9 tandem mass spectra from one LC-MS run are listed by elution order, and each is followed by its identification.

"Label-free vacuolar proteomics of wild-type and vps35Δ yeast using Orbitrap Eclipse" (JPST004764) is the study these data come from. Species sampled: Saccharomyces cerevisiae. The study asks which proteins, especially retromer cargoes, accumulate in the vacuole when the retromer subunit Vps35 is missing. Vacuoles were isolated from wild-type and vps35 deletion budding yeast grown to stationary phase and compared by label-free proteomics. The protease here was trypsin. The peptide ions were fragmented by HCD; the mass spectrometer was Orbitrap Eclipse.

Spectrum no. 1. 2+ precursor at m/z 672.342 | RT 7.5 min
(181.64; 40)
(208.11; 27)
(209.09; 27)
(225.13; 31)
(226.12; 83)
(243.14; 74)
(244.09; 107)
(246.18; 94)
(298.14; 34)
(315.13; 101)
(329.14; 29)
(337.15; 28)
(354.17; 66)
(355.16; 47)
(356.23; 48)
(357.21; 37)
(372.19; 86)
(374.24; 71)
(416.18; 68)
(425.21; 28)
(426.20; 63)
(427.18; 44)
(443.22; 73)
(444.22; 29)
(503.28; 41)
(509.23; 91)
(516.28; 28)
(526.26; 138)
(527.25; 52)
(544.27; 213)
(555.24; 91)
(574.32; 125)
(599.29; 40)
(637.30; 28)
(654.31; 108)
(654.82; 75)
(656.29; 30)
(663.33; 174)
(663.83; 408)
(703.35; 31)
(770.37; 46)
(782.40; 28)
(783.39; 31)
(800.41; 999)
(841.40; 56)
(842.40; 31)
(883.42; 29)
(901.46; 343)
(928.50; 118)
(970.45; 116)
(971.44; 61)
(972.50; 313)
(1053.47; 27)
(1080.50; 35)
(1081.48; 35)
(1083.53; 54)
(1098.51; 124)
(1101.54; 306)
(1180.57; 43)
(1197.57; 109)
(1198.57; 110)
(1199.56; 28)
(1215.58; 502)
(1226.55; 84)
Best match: KNEATPEAEQVK
Conf.: 99%
Lower-ranked matches: n/a
Theoretical neutral mass: 1342.6729 Da
Specificity: one end was not made by the enzyme
Residues the ladder does not order: none
Explained peaks: 246.18 is y2, 374.24 is y3, 503.28 is y4, 574.32 is y5, 703.35 is y6, 800.41 is y7, 901.46 is y8, 972.50 is y9, 1101.54 is y10, 1215.58 is y11, 243.14 is b2, 372.19 is b3, 443.22 is b4, 544.27 is b5, 770.37 is b7, 841.40 is b8, 970.45 is b9, 1098.51 is b10, 1197.57 is b11, 599.29 is b11(2+), 356.23 is y3-H2O, 357.21 is y3-NH3, 782.40 is y7-H2O, 783.39 is y7-NH3, 1083.53 is y10-H2O, 1198.57 is y11-NH3, 225.13 is b2-H2O, 226.12 is b2-NH3, 354.17 is b3-H2O, 355.16 is b3-NH3, 425.21 is b4-H2O, 426.20 is b4-NH3, 526.26 is b5-H2O, 527.25 is b5-NH3, 1080.50 is b10-H2O, 1081.48 is b10-NH3, 516.28 is a5, 663.33 is precursor-H2O(2+), 663.83 is precursor-NH3(2+), 244.09 is internal NE, 298.14 is internal PEA, 315.13 is internal NEA, 329.14 is internal AEQ, 416.18 is internal NEAT, 427.18 is internal PEAE, 555.24 is internal PEAEQ, 654.31 is internal PEAEQV

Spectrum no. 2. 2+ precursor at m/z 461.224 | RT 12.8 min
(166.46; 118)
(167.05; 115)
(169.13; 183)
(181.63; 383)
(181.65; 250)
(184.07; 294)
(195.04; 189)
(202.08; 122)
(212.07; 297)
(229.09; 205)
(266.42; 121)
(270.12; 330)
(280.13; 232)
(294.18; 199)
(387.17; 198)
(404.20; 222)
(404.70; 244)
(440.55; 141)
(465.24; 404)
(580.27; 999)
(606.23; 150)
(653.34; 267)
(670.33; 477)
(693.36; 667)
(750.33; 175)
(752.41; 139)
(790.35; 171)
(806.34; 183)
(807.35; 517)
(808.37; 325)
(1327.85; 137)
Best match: NNIDGNFK
Conf.: 99%
Lower-ranked matches: n/a
Theoretical neutral mass: 920.4352 Da
Specificity: one end was not made by the enzyme
Residues the ladder does not order: G5-N6, F7-K8
Explained peaks: 294.18 is y2, 465.24 is y4, 580.27 is y5, 693.36 is y6, 404.20 is y7(2+), 229.09 is b2, 212.07 is b2-NH3

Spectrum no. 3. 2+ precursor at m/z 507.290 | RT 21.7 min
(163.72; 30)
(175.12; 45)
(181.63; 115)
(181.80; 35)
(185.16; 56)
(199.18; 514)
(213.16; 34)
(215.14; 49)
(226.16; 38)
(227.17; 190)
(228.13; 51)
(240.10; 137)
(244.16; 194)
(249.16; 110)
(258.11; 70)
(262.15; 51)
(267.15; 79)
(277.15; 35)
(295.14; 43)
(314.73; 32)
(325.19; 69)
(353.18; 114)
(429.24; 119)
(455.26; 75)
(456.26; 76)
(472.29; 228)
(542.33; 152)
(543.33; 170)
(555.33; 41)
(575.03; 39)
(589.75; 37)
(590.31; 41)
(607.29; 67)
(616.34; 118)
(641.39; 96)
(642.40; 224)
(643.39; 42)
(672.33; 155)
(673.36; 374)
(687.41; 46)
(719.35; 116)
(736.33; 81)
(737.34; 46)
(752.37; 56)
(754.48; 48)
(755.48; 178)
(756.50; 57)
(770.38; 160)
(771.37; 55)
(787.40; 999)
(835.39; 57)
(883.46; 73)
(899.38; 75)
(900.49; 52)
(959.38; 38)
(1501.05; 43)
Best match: LLNGGSPISR
Conf.: 99%
Lower-ranked matches: n/a
Theoretical neutral mass: 1012.5665 Da
Specificity: one end was not made by the enzyme
Residues the ladder does not order: P7-I8
Explained peaks: 175.12 is y1, 262.15 is y2, 472.29 is y4, 616.34 is y6, 673.36 is y7, 787.40 is y8, 900.49 is y9, 227.17 is b2, 455.26 is b5, 770.38 is y8-NH3, 883.46 is y9-NH3, 199.18 is a2, 228.13 is internal LN

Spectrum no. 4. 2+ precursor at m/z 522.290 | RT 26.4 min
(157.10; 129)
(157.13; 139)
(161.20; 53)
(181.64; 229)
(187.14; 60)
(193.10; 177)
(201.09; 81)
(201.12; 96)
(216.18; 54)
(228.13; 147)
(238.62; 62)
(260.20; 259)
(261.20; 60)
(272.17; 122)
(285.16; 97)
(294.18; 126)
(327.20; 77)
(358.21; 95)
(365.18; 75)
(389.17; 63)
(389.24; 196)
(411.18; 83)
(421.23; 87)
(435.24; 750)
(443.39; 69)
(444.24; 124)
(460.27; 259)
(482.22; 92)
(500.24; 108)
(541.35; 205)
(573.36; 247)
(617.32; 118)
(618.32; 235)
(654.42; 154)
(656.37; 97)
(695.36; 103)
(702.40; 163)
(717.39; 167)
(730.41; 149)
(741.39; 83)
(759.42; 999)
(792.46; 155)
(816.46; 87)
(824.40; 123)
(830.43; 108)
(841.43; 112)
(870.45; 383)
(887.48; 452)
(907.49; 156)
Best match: GVQGELAEIK
Conf.: 99%
Lower-ranked matches: n/a
Theoretical neutral mass: 1042.5659 Da
Specificity: one end was not made by the enzyme
Residues the ladder does not order: G1-V2, I9-K10
Explained peaks: 260.20 is y2, 389.24 is y3, 460.27 is y4, 573.36 is y5, 702.40 is y6, 759.42 is y7, 887.48 is y8, 444.24 is y8(2+), 157.10 is b2, 285.16 is b3, 870.45 is y8-NH3, 435.24 is y8-H2O(2+), 201.09 is internal AE, 228.13 is internal VQ

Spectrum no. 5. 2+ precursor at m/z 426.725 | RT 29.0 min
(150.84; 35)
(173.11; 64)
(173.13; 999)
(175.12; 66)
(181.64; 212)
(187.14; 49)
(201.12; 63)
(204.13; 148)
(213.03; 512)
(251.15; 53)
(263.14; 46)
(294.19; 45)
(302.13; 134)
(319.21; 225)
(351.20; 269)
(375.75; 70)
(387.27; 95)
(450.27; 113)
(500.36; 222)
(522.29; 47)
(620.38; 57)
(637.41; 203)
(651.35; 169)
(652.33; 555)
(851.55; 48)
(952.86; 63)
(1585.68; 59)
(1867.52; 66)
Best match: SISDVFGK
Conf.: 98%
Lower-ranked matches: n/a
Theoretical neutral mass: 851.4389 Da
Residues the ladder does not order: S1-I2, S3-D4, G7-K8
Explained peaks: 204.13 is y2, 351.20 is y3, 450.27 is y4, 652.33 is y6, 201.12 is b2, 173.13 is a2, 302.13 is internal SDV

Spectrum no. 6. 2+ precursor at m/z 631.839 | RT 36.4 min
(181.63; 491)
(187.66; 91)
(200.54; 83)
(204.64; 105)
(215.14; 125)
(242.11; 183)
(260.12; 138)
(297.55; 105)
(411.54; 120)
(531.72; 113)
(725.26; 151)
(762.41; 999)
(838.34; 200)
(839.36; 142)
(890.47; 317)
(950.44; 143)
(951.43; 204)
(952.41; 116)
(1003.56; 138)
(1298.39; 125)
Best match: SATLQPEFITR
Conf.: 90%
Lower-ranked matches: n/a
Theoretical neutral mass: 1261.6667 Da
Specificity: one end was not made by the enzyme
Residues the ladder does not order: S1-T3, P6-R11
Explained peaks: 762.41 is y6, 890.47 is y7, 1003.56 is y8, 260.12 is b3, 242.11 is b3-H2O, 215.14 is internal TL

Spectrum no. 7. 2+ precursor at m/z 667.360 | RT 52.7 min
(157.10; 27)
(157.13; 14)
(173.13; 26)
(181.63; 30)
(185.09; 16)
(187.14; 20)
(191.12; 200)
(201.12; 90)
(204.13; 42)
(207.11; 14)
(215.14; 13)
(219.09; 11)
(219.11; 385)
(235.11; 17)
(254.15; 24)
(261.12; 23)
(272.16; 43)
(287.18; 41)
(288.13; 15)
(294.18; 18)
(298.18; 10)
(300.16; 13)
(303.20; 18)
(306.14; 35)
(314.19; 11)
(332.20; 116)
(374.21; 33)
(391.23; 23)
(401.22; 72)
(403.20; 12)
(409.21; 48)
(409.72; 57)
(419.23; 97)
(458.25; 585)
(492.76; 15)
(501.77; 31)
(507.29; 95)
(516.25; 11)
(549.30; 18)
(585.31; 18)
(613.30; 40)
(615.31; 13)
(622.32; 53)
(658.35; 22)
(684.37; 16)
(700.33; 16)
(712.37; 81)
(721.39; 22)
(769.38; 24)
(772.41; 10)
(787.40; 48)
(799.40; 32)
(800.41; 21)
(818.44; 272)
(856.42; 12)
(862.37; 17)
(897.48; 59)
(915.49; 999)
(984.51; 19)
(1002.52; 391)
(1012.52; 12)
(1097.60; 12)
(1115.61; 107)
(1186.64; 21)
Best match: FALSPPVDGFVGK
Conf.: 99%
Lower-ranked matches: n/a
Theoretical neutral mass: 1332.7078 Da
Specificity: one end was not made by the enzyme
Residues the ladder does not order: G9-F10, G12-K13
Explained peaks: 204.13 is y2, 303.20 is y3, 507.29 is y5, 622.32 is y6, 721.39 is y7, 818.44 is y8, 409.72 is y8(2+), 915.49 is y9, 458.25 is y9(2+), 1002.52 is y10, 501.77 is y10(2+), 1115.61 is y11, 1186.64 is y12, 219.11 is b2, 332.20 is b3, 419.23 is b4, 897.48 is y9-H2O, 984.51 is y10-H2O, 492.76 is y10-H2O(2+), 1097.60 is y11-H2O, 549.30 is y11-H2O(2+), 314.19 is b3-H2O, 401.22 is b4-H2O, 191.12 is a2, 391.23 is a4, 658.35 is precursor-H2O(2+), 157.10 is internal VG, 173.13 is internal LS-CO, 185.09 is internal SP, 201.12 is internal LS, 254.15 is internal ALS-H2O, 272.16 is internal ALS, 294.18 is internal PPV, 298.18 is internal LSP, 409.21 is internal PPVD, 613.30 is internal PPVDGF, 615.31 is internal PVDGFV

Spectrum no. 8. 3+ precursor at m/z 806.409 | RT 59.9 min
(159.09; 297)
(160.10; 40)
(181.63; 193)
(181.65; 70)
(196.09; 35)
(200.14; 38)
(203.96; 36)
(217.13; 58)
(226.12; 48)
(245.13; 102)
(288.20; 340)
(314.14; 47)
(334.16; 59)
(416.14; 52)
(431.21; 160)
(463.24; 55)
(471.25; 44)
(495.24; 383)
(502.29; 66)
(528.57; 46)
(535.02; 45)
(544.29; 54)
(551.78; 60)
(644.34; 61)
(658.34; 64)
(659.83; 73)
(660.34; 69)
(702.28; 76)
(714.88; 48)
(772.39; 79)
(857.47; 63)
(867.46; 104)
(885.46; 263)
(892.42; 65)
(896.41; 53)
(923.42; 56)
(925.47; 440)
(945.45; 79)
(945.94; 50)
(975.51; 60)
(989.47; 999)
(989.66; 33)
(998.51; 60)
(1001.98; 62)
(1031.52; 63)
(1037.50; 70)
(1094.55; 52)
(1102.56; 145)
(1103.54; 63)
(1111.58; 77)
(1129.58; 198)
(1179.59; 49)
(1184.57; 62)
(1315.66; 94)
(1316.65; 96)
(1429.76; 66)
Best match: LNDKVDSIPFWLPQM[Oxidation]DVDIR
Conf.: 90%
Lower-ranked matches: n/a
Theoretical neutral mass: 2416.2097 Da
Specificity: one end was not made by the enzyme
Residues the ladder does not order: L1-K4, V5-S7, P9-F10, Q14-D16, V17-D18, I19-R20
Explained peaks: 288.20 is y2, 502.29 is y4, 892.42 is y7, 989.47 is y8, 495.24 is y8(2+), 1102.56 is y9, 551.78 is y9(2+), 471.25 is b4, 772.39 is b7, 885.46 is b8, 1129.58 is b10, 1315.66 is b11, 658.34 is b11(2+), 714.88 is b12(2+), 925.47 is y8-CH4SO, 463.24 is y8-CH4SO(2+), 867.46 is b8-H2O, 1111.58 is b10-H2O, 200.14 is a2, 857.47 is a8, 217.13 is internal PF-CO, 226.12 is internal PQ, 245.13 is internal PF, 334.16 is internal FW, 431.21 is internal PFW, 544.29 is internal IPFW, 702.28 is internal PQM[Oxidation]DVD, 159.09 is W immonium, 160.10 is W immonium iso1, 1316.65 is b11 iso1

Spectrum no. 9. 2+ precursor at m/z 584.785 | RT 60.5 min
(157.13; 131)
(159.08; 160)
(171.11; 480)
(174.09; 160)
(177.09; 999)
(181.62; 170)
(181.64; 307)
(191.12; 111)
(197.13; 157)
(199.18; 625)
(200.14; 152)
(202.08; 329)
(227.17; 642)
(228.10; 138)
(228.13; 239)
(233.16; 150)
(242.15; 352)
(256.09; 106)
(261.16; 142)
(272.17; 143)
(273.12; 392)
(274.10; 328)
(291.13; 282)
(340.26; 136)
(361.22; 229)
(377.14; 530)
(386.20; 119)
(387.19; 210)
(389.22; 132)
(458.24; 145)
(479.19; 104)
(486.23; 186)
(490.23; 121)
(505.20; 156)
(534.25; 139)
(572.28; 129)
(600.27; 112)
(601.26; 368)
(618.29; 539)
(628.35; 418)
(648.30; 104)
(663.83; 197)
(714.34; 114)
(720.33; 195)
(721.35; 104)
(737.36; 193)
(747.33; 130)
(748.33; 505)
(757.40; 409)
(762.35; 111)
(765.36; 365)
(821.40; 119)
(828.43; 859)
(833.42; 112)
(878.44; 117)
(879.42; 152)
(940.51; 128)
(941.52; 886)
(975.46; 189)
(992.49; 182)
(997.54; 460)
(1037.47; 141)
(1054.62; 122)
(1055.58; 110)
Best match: LGAFNDFLNSA
Conf.: 99%
Lower-ranked matches: n/a
Theoretical neutral mass: 1167.5560 Da
Specificity: one end was not made by the enzyme
Residues the ladder does not order: L1-G2, N5-D6, S10-A11
Explained peaks: 177.09 is y2, 291.13 is y3, 171.11 is b2, 242.15 is b3, 389.22 is b4, 618.29 is b6, 765.36 is b7, 878.44 is b8, 992.49 is b9, 159.08 is y2-H2O, 273.12 is y3-H2O, 274.10 is y3-NH3, 386.20 is y4-H2O, 387.19 is y4-NH3, 534.25 is y5-NH3, 648.30 is y6-H2O, 1037.47 is y10-H2O, 486.23 is b5-NH3, 600.27 is b6-H2O, 601.26 is b6-NH3, 748.33 is b7-NH3, 975.46 is b9-NH3, 361.22 is a4, 737.36 is a7, 174.09 is internal NS-CO, 200.14 is internal LN-CO, 202.08 is internal NS, 228.13 is internal LN, 233.16 is internal FL-CO, 261.16 is internal FL, 377.14 is internal FND